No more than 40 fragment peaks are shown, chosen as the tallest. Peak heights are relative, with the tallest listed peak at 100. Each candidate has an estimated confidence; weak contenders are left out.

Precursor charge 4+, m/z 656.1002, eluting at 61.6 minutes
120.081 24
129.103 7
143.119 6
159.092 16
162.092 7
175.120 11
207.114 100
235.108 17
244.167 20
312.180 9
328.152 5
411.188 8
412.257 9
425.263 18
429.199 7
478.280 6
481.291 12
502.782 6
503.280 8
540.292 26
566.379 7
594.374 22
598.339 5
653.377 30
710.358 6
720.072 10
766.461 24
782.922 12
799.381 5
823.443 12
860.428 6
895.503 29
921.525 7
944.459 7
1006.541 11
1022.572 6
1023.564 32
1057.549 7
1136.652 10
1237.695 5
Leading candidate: QQM[Oxidation]GQKVQLPTETLQELLDLHR, almost certain, 99%
Formula: C112H189N33O37S
Monoisotopic mass: 2620.3643 Da
Share of listed intensity explained: 45%
Observed mass: 2620.372 Da
Residues the ladder does not order: Q1-Q8, P10-E12
Fragment assignments: y1 (175.12), y2 (312.18), internal PTE (328.15), y3 (425.26), internal PTET (429.20), y8-H2O^2 (503.28), y4 (540.29), y5 (653.38), y6 (766.46), y13^2 (782.92), b7-NH3 (799.38), y7 (895.50), b8 (944.46), y8-NH3 (1006.54), y8 (1023.56), b9 (1057.55), y9 (1136.65), y10 (1237.70)

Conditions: This one is from Homo sapiens. The experiment used HCD for fragmentation.